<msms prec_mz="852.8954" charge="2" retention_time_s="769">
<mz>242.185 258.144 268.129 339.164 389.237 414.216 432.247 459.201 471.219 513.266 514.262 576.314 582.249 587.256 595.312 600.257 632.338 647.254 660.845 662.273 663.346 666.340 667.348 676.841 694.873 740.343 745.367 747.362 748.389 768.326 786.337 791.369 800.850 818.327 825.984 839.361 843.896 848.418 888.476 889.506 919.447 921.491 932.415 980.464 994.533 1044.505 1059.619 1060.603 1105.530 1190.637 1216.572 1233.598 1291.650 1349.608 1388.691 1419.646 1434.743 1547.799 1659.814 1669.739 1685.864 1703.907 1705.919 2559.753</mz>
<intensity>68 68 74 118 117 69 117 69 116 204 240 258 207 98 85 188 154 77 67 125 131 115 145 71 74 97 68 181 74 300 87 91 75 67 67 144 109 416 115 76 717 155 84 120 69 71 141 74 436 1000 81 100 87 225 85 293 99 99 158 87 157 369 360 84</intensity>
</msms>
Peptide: E(cam)VADQWATDGWELK
Reliability: doubtful
Other possibilities: (cam)-EVADQWATDGWELK [doubtful]
Precursor neutral mass: 1703.776 Da
Annotation for the leading candidate:
- y8, 919.447
- y9, 1105.530
- y7, 848.418
- b6-H2O, 768.326
- y12, 1419.646
- b5-H2O, 582.249
- b5, 600.257
- y6, 747.362
- y5, 632.338
- b7-H2O, 839.361
- b3-H2O, 339.164
- y3, 389.237
- b6, 786.337
- b2-H2O, 268.129
- a2, 258.144
- y2-H2O, 242.185

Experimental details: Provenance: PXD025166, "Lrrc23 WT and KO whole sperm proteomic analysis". This sample is of Mus musculus origin. Recorded for this sample: material: sperm; genotype: wild type; extract: urea lysate, trypsin digest. Digest: trypsin. Measured on timsTOF Pro.